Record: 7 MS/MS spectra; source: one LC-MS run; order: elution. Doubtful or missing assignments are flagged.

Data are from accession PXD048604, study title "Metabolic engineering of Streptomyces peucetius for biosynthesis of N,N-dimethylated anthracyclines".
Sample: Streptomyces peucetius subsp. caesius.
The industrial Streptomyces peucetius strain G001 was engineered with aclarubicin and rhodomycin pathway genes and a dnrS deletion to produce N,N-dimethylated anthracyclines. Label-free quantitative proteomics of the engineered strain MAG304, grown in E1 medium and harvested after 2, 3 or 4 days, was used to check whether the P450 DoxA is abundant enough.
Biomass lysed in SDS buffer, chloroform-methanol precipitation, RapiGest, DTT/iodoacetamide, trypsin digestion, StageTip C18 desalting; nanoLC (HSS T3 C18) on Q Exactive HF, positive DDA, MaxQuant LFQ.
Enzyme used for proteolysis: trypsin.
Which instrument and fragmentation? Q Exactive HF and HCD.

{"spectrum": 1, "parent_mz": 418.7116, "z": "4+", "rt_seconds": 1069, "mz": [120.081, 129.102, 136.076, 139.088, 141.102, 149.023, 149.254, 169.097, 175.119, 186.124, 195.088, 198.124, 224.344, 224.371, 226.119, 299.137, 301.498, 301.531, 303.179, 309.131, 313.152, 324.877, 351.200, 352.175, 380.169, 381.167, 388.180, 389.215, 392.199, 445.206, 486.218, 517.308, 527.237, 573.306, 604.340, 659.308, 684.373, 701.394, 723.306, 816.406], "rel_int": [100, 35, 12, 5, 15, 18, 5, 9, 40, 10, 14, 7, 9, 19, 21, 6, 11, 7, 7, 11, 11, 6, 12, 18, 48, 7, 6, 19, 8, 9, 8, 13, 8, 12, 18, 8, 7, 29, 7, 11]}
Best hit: unassigned
Observed mass: 1670.817 Da

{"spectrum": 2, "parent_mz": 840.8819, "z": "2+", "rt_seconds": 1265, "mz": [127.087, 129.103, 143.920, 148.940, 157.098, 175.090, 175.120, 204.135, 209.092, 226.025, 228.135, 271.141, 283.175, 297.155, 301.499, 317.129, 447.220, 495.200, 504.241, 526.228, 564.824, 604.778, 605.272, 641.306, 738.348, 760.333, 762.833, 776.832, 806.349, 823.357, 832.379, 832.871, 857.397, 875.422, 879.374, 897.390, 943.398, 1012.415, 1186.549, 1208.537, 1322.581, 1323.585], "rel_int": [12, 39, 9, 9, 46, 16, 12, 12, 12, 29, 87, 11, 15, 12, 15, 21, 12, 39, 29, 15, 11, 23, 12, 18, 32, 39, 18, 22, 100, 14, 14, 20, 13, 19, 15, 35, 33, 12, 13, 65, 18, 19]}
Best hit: GVAMNPVDHPHGGGEGK and a sodium ion in place of a proton (+21.982 Da), position not fixed by the fragments
Match confidence: strong
Source protein: Large ribosomal subunit protein uL2 (rplB, A0ABY6IB14)
Taxon: Streptomyces peucetius
Observed mass: 1679.749 Da
Marked peaks: 129.10 -> a2, 157.10 -> b2, 204.14 -> y2, 228.14 -> b3, 317.13 -> internal-AMN, 447.22 -> y5, 504.24 -> y6, 604.78 -> y12++, 641.31 -> y7, 738.35 -> y8, 762.83 -> y15++, 806.35 -> b8, 832.38 -> prec-NH3++, 857.40 -> y9-H2O, 875.42 -> y9, 943.40 -> b9, 1012.42 -> y10, 1208.54 -> y12, 1322.58 -> y13, 1323.59 -> y13 iso1

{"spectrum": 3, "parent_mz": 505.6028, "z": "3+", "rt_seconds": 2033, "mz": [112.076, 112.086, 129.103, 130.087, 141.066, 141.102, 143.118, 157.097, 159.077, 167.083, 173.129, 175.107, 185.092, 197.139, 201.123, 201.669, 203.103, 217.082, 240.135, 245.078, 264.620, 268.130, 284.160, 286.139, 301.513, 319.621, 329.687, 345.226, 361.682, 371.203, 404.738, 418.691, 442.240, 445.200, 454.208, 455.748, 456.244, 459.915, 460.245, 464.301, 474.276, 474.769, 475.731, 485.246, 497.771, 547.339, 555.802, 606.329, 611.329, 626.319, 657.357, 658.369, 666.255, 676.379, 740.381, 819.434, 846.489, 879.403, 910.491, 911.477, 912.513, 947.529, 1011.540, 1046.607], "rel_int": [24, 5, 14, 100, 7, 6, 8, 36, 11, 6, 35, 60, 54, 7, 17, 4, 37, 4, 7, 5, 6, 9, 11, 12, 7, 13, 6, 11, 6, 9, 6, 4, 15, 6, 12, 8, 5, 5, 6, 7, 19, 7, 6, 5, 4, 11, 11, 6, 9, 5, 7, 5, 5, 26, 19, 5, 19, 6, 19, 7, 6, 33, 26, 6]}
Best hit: TTTTVTGIEM(ox)FR(me)K
Match confidence: strong
Modified residues: oxidation on M10 and methylation on R12
Formula: C65H111N17O22S
Source protein: Elongation factor Tu (tuf, A0ABY6ICY7)
Taxon: Streptomyces peucetius
Observed mass: 1513.787 Da
Order taken from the database: G7-I8, F11-K13
Marked peaks: 129.10 -> y1-H2O, 130.09 -> y1-NH3, 141.07 -> internal-TG-H2O, 159.08 -> internal-TG, 173.13 -> internal-TV-CO, 175.11 -> a2, 185.09 -> b2-H2O, 201.12 -> internal-TV, 203.10 -> b2, 286.14 -> b3-H2O, 361.68 -> y5-H2O++, 455.75 -> y7++, 464.30 -> y3, 547.34 -> y4-CH4SO, 555.80 -> y9++, 606.33 -> y10++, 611.33 -> y4, 676.38 -> y5-CH4SO, 740.38 -> y5, 846.49 -> y7-CH4SO, 910.49 -> y7, 1011.54 -> y8, 1046.61 -> y9-CH4SO

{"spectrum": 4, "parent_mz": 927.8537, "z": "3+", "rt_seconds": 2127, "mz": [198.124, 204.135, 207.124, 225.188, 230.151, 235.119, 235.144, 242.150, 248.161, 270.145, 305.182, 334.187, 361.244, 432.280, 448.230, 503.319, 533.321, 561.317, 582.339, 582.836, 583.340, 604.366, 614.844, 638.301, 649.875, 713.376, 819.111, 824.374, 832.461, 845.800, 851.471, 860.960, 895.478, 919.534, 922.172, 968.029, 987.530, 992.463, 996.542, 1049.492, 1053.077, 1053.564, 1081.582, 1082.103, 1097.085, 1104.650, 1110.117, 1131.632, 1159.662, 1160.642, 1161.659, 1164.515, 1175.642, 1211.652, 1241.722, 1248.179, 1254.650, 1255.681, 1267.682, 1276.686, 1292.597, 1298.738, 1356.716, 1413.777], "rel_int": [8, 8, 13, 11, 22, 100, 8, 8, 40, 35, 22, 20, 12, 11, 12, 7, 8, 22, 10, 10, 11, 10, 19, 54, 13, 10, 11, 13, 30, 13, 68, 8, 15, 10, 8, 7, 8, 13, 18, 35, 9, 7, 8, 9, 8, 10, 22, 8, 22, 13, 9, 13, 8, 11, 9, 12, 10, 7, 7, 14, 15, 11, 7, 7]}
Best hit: TKPHVNIGTIGHIDH(cam)GKTTLTAAITK
Match confidence: weak
Other candidates: TKPHVNIGTIGHIDHGK(cam)TTLTAAITK - very weak
Observed mass: 2780.539 Da
Marked peaks, taking the likeliest candidate: 230.15 -> b2, 248.16 -> y2, 334.19 -> internal-PHV, 361.24 -> y3, 432.28 -> y4, 448.23 -> internal-PHVN, 503.32 -> y5, 604.37 -> y6, 649.88 -> y12++, 819.11 -> y23+++, 832.46 -> y15++, 851.47 -> y24+++, 860.96 -> y16++, 919.53 -> y9, 922.17 -> prec-NH3+++, 968.03 -> y18++, 987.53 -> y19-H2O++, 996.54 -> y19++, 1053.08 -> y20++, 1104.65 -> y11, 1110.12 -> y21++, 1159.66 -> y22++, 1175.64 -> b22++, 1255.68 -> b12, 1267.68 -> b24++, 1276.69 -> y24++, 1298.74 -> y12, 1413.78 -> y13

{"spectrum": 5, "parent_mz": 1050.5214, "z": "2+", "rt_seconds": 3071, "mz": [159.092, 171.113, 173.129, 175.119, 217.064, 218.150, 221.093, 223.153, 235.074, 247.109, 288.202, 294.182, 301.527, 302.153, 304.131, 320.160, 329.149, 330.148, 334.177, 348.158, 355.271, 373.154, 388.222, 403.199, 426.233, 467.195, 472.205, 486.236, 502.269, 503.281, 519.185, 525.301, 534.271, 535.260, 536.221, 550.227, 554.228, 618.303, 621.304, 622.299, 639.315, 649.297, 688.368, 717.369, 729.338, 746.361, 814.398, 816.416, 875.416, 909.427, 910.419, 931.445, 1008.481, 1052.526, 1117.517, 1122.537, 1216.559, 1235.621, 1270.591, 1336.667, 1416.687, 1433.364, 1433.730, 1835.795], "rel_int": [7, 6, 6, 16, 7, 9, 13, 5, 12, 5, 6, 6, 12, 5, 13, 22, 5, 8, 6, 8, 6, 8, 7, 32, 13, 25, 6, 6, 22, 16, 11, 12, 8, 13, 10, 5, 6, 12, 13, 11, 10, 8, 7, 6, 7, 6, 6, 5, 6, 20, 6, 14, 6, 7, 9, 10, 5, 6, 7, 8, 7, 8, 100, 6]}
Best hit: YGVM(ox)SIPTLNVYQN(deam)GEVAK
Match confidence: very strong
Modified residues: oxidation on M4 and deamidation on N14
Formula: C93H146N22O31S
Source protein: Thioredoxin (trxA, A0ABY6I993)
Taxon: Streptomyces peucetius
Observed mass: 2099.028 Da
Order taken from the database: Y1-G2, G15-V17, A18-K19
Marked peaks: 171.11 -> internal-VA, 217.06 -> internal-M(ox)S-H2O, 218.15 -> y2, 221.09 -> b2, 235.07 -> internal-M(ox)S, 247.11 -> internal-VM(ox), 302.15 -> b3-H2O, 304.13 -> internal-GVM(ox), 320.16 -> b3, 330.15 -> internal-M(ox)SI-H2O, 348.16 -> internal-M(ox)SI, 403.20 -> b4-CH4SO, 426.23 -> internal-PTLN, 467.20 -> b4, 503.28 -> y5, 525.30 -> internal-PTLNV, 536.22 -> b5-H2O, 554.23 -> b5, 618.30 -> y6, 649.30 -> b6-H2O, 688.37 -> internal-PTLNVY, 717.37 -> y13++, 729.34 -> y7-NH3, 746.36 -> y7, 909.43 -> y8, 1008.48 -> y9, 1122.54 -> y10, 1235.62 -> y11, 1336.67 -> y12, 1416.69 -> y13-NH3, 1433.73 -> y13

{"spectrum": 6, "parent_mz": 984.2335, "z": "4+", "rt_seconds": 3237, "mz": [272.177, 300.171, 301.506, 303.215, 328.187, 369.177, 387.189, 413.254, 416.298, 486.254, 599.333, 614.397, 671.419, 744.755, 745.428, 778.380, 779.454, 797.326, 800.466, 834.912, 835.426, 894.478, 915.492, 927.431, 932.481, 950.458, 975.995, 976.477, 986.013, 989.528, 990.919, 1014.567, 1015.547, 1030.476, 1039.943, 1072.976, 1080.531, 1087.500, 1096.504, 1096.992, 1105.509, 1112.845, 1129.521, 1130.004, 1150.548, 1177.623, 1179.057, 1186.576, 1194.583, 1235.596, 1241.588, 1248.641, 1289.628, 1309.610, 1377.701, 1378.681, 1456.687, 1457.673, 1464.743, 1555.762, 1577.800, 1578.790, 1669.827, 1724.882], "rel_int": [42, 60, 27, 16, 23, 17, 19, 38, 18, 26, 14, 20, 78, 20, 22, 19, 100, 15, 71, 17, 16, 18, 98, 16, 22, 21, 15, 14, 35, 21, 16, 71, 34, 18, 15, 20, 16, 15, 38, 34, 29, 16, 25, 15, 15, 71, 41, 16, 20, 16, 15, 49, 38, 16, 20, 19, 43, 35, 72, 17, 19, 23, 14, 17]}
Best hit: VLDSAIANAAH(cam)NYDHSDASSLFISEAYVDEGPTLKR
Match confidence: very weak
Other candidates: VLDSAIANAAHNYDH(cam)SDASSLFISEAYVDEGPTLKR - very weak
Observed mass: 3932.905 Da
Marked peaks, taking the likeliest candidate: 303.22 -> y2, 328.19 -> b3, 387.19 -> internal-LDSA, 416.30 -> y3, 486.25 -> b5, 599.33 -> b6, 614.40 -> y5, 671.42 -> y6, 800.47 -> y7, 915.49 -> y8, 1014.57 -> y9, 1039.94 -> b20-H2O++, 1096.50 -> b21-H2O++, 1096.99 -> b21-NH3++, 1105.51 -> b21++, 1177.62 -> y10, 1179.06 -> b22++, 1235.60 -> b23++, 1248.64 -> y11, 1377.70 -> y12, 1464.74 -> y13, 1577.80 -> y14, 1578.79 -> y14 iso1, 1724.88 -> y15

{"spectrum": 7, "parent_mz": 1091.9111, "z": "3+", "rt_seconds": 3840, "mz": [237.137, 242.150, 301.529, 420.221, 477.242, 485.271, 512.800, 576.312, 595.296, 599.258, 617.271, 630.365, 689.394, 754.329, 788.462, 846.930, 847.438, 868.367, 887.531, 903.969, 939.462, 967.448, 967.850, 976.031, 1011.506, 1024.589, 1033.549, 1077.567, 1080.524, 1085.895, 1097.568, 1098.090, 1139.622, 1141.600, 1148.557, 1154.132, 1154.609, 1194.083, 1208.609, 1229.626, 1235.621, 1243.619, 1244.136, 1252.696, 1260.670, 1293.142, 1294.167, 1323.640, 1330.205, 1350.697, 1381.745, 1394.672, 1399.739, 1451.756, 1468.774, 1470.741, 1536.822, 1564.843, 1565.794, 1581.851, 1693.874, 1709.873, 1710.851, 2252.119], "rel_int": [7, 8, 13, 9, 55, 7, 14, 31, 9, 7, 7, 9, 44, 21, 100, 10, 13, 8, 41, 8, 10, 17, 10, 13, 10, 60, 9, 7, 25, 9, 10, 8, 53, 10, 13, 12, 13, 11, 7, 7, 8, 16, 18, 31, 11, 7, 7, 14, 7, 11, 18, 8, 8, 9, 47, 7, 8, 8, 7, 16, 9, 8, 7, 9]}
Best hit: C(pyrocam)KTPFHNVIKDAGIQLSEIDHVVLVGGSTR
Match confidence: moderate
Observed mass: 3272.711 Da
Marked peaks: 242.15 -> internal-IQ, 420.22 -> y4, 477.24 -> y5, 512.80 -> y10++, 576.31 -> y6, 595.30 -> internal-PFHNV, 599.26 -> b5-H2O, 617.27 -> b5, 689.39 -> y7, 754.33 -> b6, 788.46 -> y8, 846.93 -> b15++, 847.44 -> b15++ iso1, 868.37 -> b7, 887.53 -> y9, 967.45 -> b8, 967.85 -> y27+++, 976.03 -> y19++, 1011.51 -> b18++, 1024.59 -> y10, 1033.55 -> y20++, 1080.52 -> b9, 1085.90 -> prec-H2O+++, 1139.62 -> y11, 1154.13 -> y22++, 1194.08 -> b21++, 1208.61 -> b10, 1243.62 -> b22++, 1252.70 -> y12, 1260.67 -> y24++, 1293.14 -> b23++, 1323.64 -> b11, 1381.75 -> y13, 1394.67 -> b12, 1451.76 -> y14-NH3, 1468.77 -> y14, 1564.84 -> y15-NH3, 1581.85 -> y15